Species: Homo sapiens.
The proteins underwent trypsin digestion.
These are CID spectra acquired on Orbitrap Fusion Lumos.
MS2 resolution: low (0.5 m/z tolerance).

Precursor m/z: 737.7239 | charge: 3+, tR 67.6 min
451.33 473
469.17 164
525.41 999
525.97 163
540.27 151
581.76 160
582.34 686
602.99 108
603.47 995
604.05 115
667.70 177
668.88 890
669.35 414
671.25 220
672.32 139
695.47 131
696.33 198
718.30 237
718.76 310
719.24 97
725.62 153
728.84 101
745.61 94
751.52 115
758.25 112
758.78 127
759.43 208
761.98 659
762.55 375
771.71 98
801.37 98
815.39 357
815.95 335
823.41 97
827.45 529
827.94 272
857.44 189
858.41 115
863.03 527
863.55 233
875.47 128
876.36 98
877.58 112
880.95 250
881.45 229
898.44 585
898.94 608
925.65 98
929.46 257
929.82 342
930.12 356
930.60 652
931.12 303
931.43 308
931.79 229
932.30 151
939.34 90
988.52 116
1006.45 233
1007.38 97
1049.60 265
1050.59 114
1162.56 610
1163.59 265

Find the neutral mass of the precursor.
Computed: 2210.150 Da. Method: (m/z − 1.00728) × 3.

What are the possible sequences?
SGTGIAAMSVMRPEQIMK[+304.2071] (almost certain, 99%)

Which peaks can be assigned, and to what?
- y1, 451.33
- b6-H2O, 469.17
- y6²⁺, 525.41
- b7-H2O, 540.27
- b12²⁺, 581.76
- y2, 582.34
- y7²⁺, 603.47
- y8²⁺, 668.88
- b8-H2O, 671.25
- y3, 695.47
- y9²⁺, 718.76
- b15²⁺, 758.78
- y10²⁺, 761.98
- b16²⁺, 815.39
- y4, 823.41
- y11²⁺, 827.45
- y12²⁺, 863.03
- b10, 875.47
- b17²⁺, 880.95
- y13²⁺, 898.94
- b11, 1006.45
- b11 M+1, 1007.38
- y6, 1049.60
- y6 M+1, 1050.59
- b12, 1162.56
- b12 M+1, 1163.59

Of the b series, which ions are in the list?
b10, b11, b12, b15, b16 and b17.

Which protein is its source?
V-type proton ATPase 16 kDa proteolipid subunit c (ATP6V0C, P27449), residues 37 to 54.